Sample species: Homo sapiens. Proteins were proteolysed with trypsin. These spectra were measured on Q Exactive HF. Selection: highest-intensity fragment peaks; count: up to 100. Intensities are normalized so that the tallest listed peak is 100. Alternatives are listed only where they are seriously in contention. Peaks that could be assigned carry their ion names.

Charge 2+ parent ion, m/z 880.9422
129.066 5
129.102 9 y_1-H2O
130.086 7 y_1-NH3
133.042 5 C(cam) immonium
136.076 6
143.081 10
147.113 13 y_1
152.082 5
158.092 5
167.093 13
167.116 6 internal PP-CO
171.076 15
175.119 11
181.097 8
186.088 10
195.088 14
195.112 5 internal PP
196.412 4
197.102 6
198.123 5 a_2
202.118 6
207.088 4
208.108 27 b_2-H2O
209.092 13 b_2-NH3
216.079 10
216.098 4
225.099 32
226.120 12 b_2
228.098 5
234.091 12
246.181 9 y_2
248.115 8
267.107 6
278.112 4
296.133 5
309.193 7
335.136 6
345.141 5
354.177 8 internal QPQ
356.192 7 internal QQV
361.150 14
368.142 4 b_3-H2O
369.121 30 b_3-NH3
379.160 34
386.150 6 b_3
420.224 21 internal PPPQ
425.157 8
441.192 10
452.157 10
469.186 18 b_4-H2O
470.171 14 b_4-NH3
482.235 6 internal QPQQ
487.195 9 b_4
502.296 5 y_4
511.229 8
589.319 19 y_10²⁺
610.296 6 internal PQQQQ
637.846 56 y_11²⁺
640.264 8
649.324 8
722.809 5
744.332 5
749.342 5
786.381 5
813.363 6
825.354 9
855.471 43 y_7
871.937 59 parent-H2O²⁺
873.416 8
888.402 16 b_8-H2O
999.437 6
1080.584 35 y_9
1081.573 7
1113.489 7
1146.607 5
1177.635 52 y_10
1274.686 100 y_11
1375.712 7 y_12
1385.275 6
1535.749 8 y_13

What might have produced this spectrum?
#1 QPC[Carbamidomethyl]TPPPQPQQQQVK | 0.99

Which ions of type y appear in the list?
y1, y2, y4, y7, y9, y10, y11, y12 and y13.